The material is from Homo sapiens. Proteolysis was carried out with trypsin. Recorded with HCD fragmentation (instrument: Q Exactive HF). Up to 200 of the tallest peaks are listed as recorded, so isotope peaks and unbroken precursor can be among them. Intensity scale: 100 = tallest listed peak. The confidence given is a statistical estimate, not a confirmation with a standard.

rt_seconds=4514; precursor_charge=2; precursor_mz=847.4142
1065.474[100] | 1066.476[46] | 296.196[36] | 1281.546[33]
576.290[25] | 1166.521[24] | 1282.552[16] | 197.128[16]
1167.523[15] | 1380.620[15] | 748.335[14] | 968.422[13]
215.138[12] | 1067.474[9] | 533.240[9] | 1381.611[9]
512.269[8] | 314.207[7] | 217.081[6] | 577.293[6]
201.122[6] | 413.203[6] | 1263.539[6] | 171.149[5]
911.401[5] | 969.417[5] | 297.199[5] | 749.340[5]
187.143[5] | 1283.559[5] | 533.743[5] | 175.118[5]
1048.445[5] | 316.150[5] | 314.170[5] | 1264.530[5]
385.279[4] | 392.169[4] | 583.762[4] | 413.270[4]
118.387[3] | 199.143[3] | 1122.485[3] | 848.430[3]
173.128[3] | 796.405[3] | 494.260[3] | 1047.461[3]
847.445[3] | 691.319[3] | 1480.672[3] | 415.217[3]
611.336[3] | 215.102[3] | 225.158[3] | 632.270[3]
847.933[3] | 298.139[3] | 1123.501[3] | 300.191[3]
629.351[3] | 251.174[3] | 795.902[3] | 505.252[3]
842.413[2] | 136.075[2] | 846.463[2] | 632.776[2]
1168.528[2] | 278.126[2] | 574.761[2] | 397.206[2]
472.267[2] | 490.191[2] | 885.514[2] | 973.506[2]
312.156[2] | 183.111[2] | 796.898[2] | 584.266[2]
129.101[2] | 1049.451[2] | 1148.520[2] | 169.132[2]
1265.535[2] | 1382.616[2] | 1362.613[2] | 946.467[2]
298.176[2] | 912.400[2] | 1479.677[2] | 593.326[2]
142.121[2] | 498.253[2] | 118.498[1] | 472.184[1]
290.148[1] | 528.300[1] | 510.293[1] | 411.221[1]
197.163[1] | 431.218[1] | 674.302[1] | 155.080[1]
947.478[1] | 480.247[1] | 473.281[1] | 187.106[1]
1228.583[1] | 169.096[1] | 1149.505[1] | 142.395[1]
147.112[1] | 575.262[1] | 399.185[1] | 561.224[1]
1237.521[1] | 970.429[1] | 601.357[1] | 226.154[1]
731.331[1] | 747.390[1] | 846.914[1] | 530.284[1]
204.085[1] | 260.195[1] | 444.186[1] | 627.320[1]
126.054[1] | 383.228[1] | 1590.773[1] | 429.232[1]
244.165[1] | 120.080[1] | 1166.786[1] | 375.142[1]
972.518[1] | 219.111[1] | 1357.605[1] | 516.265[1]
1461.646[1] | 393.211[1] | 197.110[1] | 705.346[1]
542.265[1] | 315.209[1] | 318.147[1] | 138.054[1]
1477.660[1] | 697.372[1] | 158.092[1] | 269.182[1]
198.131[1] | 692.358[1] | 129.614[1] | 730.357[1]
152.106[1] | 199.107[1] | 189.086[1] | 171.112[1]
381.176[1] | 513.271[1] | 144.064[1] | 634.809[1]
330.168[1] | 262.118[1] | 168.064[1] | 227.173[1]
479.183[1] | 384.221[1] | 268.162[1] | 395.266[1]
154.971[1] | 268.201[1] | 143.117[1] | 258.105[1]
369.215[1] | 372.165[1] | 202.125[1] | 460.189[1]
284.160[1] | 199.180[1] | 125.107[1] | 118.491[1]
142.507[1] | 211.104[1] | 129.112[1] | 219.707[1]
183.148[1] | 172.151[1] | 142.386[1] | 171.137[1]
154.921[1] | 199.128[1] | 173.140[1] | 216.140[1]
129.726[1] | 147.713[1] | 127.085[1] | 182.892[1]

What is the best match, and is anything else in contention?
{"LTVVDTPGYGDAINCR": "99%"}

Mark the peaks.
[(175.118, "y1 +R"), (278.126, "y2 +C"), (392.169, "y3 +N"), (505.252, "y4 +I"), (576.290, "y5 +A"), (691.319, "y6 +D"), (748.335, "y7 +G"), (911.401, "y8 +Y"), (968.422, "y9 +G"), (1065.474, "y10 +P"), (533.240, "y10++"), (1166.521, "y11 +T"), (583.762, "y11++"), (1281.546, "y12 +D"), (1380.620, "y13 +V"), (1479.677, "y14 +V"), (215.138, "b2 +LT"), (314.207, "b3 +V"), (413.270, "b4 +V"), (528.300, "b5 +D"), (629.351, "b6 +T"), (158.092, "y1-NH3"), (375.142, "y3-NH3"), (1047.461, "y10-H2O"), (1048.445, "y10-NH3"), (1148.520, "y11-H2O"), (1149.505, "y11-NH3"), (574.761, "y11-H2O++"), (1263.539, "y12-H2O"), (632.270, "y12-H2O++"), (1362.613, "y13-H2O"), (197.128, "b2-H2O"), (296.196, "b3-H2O"), (395.266, "b4-H2O"), (510.293, "b5-H2O"), (611.336, "b6-H2O"), (187.143, "a2"), (385.279, "a4"), (601.357, "a6"), (127.085, "int(PG-CO)"), (155.080, "int(PG)"), (171.112, "int(TP-CO)"), (171.149, "int(VV-CO)"), (173.128, "int(TV-CO)"), (183.111, "int(TV-H2O)"), (187.106, "int(VD-CO)"), (189.086, "int(DT-CO)"), (199.107, "int(TP)"), (199.143, "int(VV)"), (201.122, "int(TV)"), (215.102, "int(VD)"), (217.081, "int(DT)"), (298.139, "int(VDT-H2O)"), (300.191, "int(TVV)"), (314.170, "int(VVD)"), (316.150, "int(VDT)"), (413.203, "int(VDTP)"), (415.217, "int(TVVD)"), (490.191, "int(PGYGD)"), (561.224, "int(PGYGDA)"), (129.112, "R immonium"), (136.075, "Y immonium"), (172.151, "int(VV-CO) isotope"), (198.131, "b2-H2O isotope"), (202.125, "int(TV) isotope"), (216.140, "b2 isotope"), (297.199, "b3-H2O isotope"), (315.209, "b3 isotope"), (533.743, "y10++ isotope"), (575.262, "y11-H2O++ isotope"), (577.293, "y5 isotope"), (584.266, "y11++ isotope"), (632.776, "y12-H2O++ isotope"), (749.340, "y7 isotope"), (912.400, "y8 isotope"), (969.417, "y9 isotope"), (970.429, "y9 2nd isotope"), (1049.451, "y10-NH3 isotope"), (1066.476, "y10 isotope"), (1067.474, "y10 2nd isotope"), (1167.523, "y11 isotope"), (1168.528, "y11 2nd isotope"), (1282.552, "y12 isotope"), (1283.559, "y12 2nd isotope"), (1480.672, "y14 isotope")]